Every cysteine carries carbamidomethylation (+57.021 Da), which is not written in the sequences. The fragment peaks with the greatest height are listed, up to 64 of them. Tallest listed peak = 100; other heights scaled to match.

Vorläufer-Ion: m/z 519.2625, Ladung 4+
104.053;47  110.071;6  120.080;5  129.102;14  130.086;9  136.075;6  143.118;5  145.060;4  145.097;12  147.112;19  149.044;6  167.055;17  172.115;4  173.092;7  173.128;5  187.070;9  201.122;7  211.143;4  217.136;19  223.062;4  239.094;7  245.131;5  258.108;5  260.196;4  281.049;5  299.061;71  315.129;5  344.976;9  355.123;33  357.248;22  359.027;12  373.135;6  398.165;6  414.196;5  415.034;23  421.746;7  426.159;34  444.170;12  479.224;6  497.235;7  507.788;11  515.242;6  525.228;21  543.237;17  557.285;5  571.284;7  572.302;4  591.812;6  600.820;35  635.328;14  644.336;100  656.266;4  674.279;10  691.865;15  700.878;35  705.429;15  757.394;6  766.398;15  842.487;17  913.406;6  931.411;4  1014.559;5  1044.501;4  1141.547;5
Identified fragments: 147.112 y1 +K, 260.196 y2 +L, 357.248 y3 +P, 705.429 y6 +GKY, 842.487 y7 +H, 421.746 y7++, 507.788 y9++ +TA, 600.820 y11++ +GE, 644.336 y12++ +S, 700.878 y13++ +L, 766.398 y14++ +M, 187.070 b2 +EG, 258.108 b3 +A, 373.135 b4 +D, 444.170 b5 +A, 543.237 b6 +V, 674.279 b7 +M, 931.411 b10 +LSG, 129.102 y1-H2O, 130.086 y1-NH3, 591.812 y11-H2O++, 635.328 y12-H2O++, 691.865 y13-H2O++, 757.394 y14-H2O++, 355.123 b4-H2O, 426.159 b5-H2O, 525.228 b6-H2O, 656.266 b7-H2O, 913.406 b10-H2O, 515.242 a6, 145.060 int SG, 145.097 int TA-CO, 173.092 int TA, 173.128 int LS-CO, 201.122 int LS, 211.143 int PL, 217.136 int ML-CO, 245.131 int ML, 315.129 int GADA, 104.053 Imm-M, 110.071 Imm-H, 136.075 Imm-Y
Likeliest peptide: EGADAVMLSGETAHGKYPLK
Certainty: almost certain, 99%
PTMs: none; Formula: C90H144N24O30S; Monoisotopic mass: 2073.0201 Da; Matched intensity: 74%; Cleavages seen: 15 of 19; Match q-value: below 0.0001; Residues whose order the peaks leave open: E1-G2, T12-A13, G15-Y17

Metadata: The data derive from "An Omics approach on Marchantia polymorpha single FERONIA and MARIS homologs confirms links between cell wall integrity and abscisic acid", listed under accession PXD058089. Source species: Marchantia polymorpha. Sample conditions: run type: fraction series; material: thallus with rhizoids; pooled conditions: Tak-1, Tak-2, Mpfer-1, Mpmri-1; extract: strong cation exchange fractionation; fraction: SCX fraction 8. Peptides were produced with trypsin as the protease. Spectra from Q Exactive Plus, fragmentation method HCD.